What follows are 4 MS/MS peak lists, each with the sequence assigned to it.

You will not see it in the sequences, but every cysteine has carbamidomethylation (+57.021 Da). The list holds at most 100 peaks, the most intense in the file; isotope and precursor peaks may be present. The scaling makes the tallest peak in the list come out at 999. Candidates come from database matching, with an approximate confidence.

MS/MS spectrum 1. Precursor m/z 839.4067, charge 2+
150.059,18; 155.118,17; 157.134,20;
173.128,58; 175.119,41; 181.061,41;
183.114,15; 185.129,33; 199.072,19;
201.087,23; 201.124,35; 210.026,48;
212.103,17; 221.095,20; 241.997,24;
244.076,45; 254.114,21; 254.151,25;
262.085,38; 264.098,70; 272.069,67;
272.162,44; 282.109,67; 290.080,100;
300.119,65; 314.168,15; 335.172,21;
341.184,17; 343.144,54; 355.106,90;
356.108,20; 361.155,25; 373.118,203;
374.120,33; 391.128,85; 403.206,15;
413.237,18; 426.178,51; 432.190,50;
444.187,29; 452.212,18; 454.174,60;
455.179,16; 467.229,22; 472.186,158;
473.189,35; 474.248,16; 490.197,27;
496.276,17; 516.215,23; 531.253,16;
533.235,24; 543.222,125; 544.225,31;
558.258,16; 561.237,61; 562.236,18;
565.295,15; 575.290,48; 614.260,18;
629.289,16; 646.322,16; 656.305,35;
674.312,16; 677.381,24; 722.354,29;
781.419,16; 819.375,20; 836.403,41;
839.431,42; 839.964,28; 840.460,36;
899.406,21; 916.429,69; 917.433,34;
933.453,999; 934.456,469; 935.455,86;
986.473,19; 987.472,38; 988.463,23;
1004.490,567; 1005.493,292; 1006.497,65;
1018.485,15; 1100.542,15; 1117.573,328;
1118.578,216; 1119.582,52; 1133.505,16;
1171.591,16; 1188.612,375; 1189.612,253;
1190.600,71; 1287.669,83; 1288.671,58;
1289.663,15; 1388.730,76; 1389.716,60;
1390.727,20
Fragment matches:
157.134 → int. AL-CO
173.128 → int. TV-CO
175.119 → y1
183.114 → int. TV-H2O
185.129 → int. AL
201.124 → int. TV
212.103 → int. PN
254.151 → int. TVA-H2O
262.085 → a2
272.069 → b2-H2O
272.162 → int. TVA
290.080 → b2
343.144 → int. CTV-H2O
361.155 → int. CTV
373.118 → b3-H2O
374.120 → b3-H2O isotope
391.128 → b3
403.206 → y3
432.190 → int. CTVA
467.229 → y8 2+
472.186 → b4-H2O
473.189 → b4-H2O isotope
474.248 → y4
490.197 → b4
531.253 → int. PNFTA
533.235 → a5
543.222 → b5-H2O
544.225 → b5-H2O isotope
558.258 → y5-NH3
561.237 → b5
562.236 → b5 isotope
575.290 → y5
646.322 → a6
656.305 → b6-H2O
674.312 → b6
722.354 → y6
819.375 → y7-NH3
836.403 → y7
916.429 → y8-NH3
917.433 → y8-NH3 isotope
933.453 → y8
934.456 → y8 isotope
935.455 → y8 2nd isotope
986.473 → y9-H2O
987.472 → y9-NH3
1004.490 → y9
1005.493 → y9 isotope
1006.497 → y9 2nd isotope
1100.542 → y10-NH3
1117.573 → y10
1118.578 → y10 isotope
1119.582 → y10 2nd isotope
1171.591 → y11-NH3
1188.612 → y11
1189.612 → y11 isotope
1287.669 → y12
1288.671 → y12 isotope
1388.730 → y13
Putative peptide: ECTVALAPNFTANNR
Confidence: 0.99
Formula: C70H112N22O24S | Calculated monoisotopic mass: 1676.7941 Da | Explained intensity: 82% | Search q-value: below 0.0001

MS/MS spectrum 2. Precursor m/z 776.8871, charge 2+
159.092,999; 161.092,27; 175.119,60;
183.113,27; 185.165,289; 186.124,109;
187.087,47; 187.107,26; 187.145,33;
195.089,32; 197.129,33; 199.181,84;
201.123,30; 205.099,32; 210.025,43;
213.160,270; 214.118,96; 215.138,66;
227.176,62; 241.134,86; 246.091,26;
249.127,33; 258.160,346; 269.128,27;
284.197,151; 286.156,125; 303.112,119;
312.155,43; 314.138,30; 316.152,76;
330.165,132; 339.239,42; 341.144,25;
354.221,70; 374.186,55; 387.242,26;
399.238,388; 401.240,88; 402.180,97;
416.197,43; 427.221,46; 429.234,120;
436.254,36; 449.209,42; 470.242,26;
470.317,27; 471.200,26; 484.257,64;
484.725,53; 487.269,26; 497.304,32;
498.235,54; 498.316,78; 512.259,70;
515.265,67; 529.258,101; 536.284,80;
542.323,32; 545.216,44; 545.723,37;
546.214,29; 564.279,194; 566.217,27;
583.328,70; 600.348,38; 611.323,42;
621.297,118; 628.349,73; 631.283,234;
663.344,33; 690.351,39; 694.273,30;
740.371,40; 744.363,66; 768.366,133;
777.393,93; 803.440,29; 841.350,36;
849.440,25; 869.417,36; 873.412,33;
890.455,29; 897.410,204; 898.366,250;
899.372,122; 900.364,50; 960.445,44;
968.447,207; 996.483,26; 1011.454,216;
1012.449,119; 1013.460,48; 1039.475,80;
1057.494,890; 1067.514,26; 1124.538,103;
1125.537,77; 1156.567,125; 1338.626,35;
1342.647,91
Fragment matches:
175.119 → y1
187.145 → a2
197.129 → b2-H2O
215.138 → b2
312.155 → b3-H2O
330.165 → b3
401.240 → a4
429.234 → b4
542.323 → b5
566.217 → y4
694.273 → y5
768.366 → precursor-NH3 2+
841.350 → y6
898.366 → y7
899.372 → y7 isotope
1011.454 → y8
1012.449 → y8 isotope
1013.460 → y8 2nd isotope
1124.538 → y9
1125.537 → y9 isotope
1338.626 → y11
Putative peptide: ITDVIIGFQACCR
Confidence: 0.90
Formula: C66H109N19O20S2 | Calculated monoisotopic mass: 1551.7538 Da | Explained intensity: 19% | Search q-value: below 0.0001

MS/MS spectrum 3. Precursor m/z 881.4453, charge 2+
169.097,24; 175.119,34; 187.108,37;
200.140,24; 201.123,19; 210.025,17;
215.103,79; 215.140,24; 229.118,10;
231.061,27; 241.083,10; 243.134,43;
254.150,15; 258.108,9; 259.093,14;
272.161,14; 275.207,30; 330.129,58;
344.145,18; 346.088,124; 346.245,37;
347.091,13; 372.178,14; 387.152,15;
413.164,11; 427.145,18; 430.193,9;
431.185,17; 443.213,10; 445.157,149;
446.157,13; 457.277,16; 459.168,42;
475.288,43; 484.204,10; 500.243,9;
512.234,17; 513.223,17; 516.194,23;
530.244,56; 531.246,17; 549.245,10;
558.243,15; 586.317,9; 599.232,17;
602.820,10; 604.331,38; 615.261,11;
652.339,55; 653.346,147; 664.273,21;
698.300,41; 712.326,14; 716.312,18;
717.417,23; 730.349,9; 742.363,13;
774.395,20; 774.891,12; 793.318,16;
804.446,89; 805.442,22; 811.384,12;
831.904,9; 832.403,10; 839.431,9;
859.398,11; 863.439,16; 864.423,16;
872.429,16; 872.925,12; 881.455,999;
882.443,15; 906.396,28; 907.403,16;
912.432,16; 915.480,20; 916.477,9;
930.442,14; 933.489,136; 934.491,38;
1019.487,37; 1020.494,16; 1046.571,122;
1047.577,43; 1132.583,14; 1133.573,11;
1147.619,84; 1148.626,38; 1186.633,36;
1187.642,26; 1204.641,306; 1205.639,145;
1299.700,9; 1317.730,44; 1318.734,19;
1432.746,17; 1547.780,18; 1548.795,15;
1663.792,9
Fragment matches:
187.108 → a2
200.140 → int. AK
201.123 → int. SL
215.103 → b2
215.140 → int. TI
229.118 → int. DL
231.061 → int. DD
241.083 → int. EE-H2O
243.134 → int. IE
254.150 → int. LGT-H2O
259.093 → int. EE
272.161 → int. LGT
275.207 → y2
330.129 → b3
344.145 → int. DDL
346.088 → int. DDD
346.245 → y3
347.091 → int. DDD isotope
372.178 → int. LEE
427.145 → b4-H2O
443.213 → int. LEEA
445.157 → b4
446.157 → b4 isotope
457.277 → y4-H2O
475.288 → y4
530.244 → a5
531.246 → a5 isotope
558.243 → b5
586.317 → y5-H2O
602.820 → y11 2+
604.331 → y5
615.261 → b6
698.300 → b7-H2O
716.312 → b7
717.417 → y6
774.395 → y14 2+
774.891 → y14 2+ isotope
804.446 → y7
805.442 → y7 isotope
811.384 → b8-H2O
831.904 → y15 2+
832.403 → y15 2+ isotope
872.429 → precursor-H2O 2+
872.925 → precursor-H2O 2+ isotope
915.480 → y8-H2O
916.477 → y8-H2O isotope
933.489 → y8
934.491 → y8 isotope
1046.571 → y9
1047.577 → y9 isotope
1147.619 → y10
1148.626 → y10 isotope
1186.633 → y11-H2O
1187.642 → y11-H2O isotope
1204.641 → y11
1205.639 → y11 isotope
1299.700 → y12-H2O
1317.730 → y12
1318.734 → y12 isotope
1432.746 → y13
1547.780 → y14
1548.795 → y14 isotope
Putative peptide: VDDDLGTIESLEEAKK
Confidence: 0.99
Formula: C74H124N18O31 | Calculated monoisotopic mass: 1760.8680 Da | Explained intensity: 58% | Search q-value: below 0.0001

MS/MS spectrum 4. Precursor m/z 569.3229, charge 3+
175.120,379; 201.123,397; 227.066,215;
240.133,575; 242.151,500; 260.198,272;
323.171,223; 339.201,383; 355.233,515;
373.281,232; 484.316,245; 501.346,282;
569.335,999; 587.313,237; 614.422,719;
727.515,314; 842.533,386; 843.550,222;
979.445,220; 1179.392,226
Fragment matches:
240.133 → b2-H2O
242.151 → int. LQ
260.198 → y2
339.201 → b3-H2O
355.233 → int. LLQ
373.281 → y3
484.316 → y4-NH3
501.346 → y4
587.313 → b5-H2O
614.422 → y5
727.515 → y6
842.533 → y7
979.445 → b8
Putative peptide: EKVFTMQDLLQLIK
Confidence: 0.90
Formula: C78H132N18O22S | Calculated monoisotopic mass: 1704.9484 Da | Explained intensity: 65% | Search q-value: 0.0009

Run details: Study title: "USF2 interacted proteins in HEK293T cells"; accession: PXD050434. Organism: Homo sapiens. Conditions of this sample: strain: HEK293T; material: cells; genotype: overexpression of GFP-USF2; treatment: GFP-Trap pull-down (bait GFP-USF2); extract: GFP-Trap eluate. Digested with trypsin. Instrument and fragmentation method: Orbitrap Exploris 240, HCD.